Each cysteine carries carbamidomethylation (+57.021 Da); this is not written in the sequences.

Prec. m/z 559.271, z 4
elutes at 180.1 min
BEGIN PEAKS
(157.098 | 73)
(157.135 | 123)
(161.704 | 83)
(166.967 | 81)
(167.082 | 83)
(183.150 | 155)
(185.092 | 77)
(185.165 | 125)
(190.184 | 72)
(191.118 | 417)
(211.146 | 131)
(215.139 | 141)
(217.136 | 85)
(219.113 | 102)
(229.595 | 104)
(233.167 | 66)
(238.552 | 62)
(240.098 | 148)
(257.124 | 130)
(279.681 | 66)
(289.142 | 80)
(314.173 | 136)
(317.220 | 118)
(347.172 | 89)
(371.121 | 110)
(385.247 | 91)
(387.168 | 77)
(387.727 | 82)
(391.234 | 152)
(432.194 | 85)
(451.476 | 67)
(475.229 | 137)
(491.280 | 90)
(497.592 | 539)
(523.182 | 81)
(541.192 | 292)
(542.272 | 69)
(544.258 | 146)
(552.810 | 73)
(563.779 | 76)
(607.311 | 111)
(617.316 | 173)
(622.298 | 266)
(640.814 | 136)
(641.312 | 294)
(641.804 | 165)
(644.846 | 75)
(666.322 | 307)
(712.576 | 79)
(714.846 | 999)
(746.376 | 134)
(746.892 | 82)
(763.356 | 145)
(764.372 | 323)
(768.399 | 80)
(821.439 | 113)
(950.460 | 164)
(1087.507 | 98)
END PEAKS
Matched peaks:
764.372 → y6
950.460 → y7 +W
1087.507 → y8 +H
544.258 → y8^2
666.322 → y10^2 +PF
714.846 → y11^2 +P
219.113 → b2 +AF
347.172 → b3 +Q
475.229 → b4 +Q
622.298 → b5 +F
191.118 → a2
Potential peptides:
* AFQQFPSPPFHWFFGHEK	secure, 99%
Modified residues: none
Molecular formula: C112H140N26O24
Intensity explained: 35%
Backbone bonds with an ion: 9 of 17
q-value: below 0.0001
Protein: Cytochrome P450 4A10 (Cyp4a10, O88833)
Protein's organism: Mus musculus
Neutral mass: 2233.055 Da

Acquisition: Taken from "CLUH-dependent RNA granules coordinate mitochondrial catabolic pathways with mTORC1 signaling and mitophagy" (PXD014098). Taxonomy: Mus musculus. Digested with trypsin. The instrument in this experiment was Q Exactive; ions were fragmented by HCD.